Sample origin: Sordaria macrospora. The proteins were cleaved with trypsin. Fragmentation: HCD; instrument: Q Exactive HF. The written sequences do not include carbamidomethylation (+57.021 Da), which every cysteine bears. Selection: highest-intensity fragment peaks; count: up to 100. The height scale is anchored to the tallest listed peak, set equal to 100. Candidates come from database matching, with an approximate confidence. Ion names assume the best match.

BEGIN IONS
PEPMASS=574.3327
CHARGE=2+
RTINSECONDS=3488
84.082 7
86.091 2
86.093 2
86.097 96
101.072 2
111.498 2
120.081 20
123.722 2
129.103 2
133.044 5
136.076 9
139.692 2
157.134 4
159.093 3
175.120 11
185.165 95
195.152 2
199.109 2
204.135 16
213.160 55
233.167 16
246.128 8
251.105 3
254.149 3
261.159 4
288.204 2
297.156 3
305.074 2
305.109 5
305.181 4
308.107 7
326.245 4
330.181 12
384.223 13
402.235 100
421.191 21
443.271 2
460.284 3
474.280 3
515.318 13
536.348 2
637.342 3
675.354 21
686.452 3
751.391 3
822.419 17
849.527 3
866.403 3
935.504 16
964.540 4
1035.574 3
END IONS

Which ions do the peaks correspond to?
{"204.135": "y2", "305.181": "y3", "402.235": "y4", "515.318": "y5", "675.354": "y6", "822.419": "y7", "935.504": "y8", "213.160": "b2", "326.245": "b3", "129.103": "y1-H2O", "384.223": "y4-H2O", "195.152": "b2-H2O", "185.165": "a2", "199.109": "internal PT", "233.167": "internal LF-CO", "261.159": "internal LF", "308.107": "internal FC", "421.191": "internal LFC", "84.082": "Imm-K-NH3", "86.097": "Imm-L/I", "120.081": "Imm-F", "133.044": "Imm-C(cam)"}

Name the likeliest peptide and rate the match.
LVLFCIPTGK
How sure: 99%

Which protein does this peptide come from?
glutamate--tRNA ligase (SMACR_05130, A0A8S8ZMM9), residues 608 to 617.